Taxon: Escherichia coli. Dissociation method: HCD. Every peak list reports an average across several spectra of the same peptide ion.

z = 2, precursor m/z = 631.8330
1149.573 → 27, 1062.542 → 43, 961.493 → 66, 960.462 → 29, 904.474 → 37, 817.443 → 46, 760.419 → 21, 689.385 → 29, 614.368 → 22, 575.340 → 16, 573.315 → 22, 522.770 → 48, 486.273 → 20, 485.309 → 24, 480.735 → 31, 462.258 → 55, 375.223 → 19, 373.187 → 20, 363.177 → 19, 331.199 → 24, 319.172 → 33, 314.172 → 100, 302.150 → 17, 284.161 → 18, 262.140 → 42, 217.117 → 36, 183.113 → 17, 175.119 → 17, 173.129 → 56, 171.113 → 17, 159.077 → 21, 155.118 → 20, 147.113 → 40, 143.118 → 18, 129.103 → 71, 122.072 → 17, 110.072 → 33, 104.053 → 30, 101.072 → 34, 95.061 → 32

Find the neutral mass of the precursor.
1261.651 Da = 2 × (m/z − 1.00728).

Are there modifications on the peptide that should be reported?
No modifications to list.

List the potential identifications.
LSTGSGANISIDK [very high]

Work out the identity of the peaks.
129.103 -> y1-H2O, 961.493 -> y10, 173.129 -> a2, 462.258 -> y4, 522.770 -> y11-H2O^2, 817.443 -> y8, 1062.542 -> y11, 262.140 -> y2, 147.113 -> y1, 904.474 -> y9, 689.385 -> y6, 1149.573 -> y12, 159.077 -> int. TG, 760.419 -> y7, 375.223 -> y3, 284.161 -> b3-H2O, 183.113 -> b2-H2O, 575.340 -> y5

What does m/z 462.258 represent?
m/z 462.258 is y4: the last 4 residues (SIDK), charge 1+.

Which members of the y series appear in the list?
y1, y2, y3, y4, y5, y6, y7, y8, y9, y10, y11 and y12.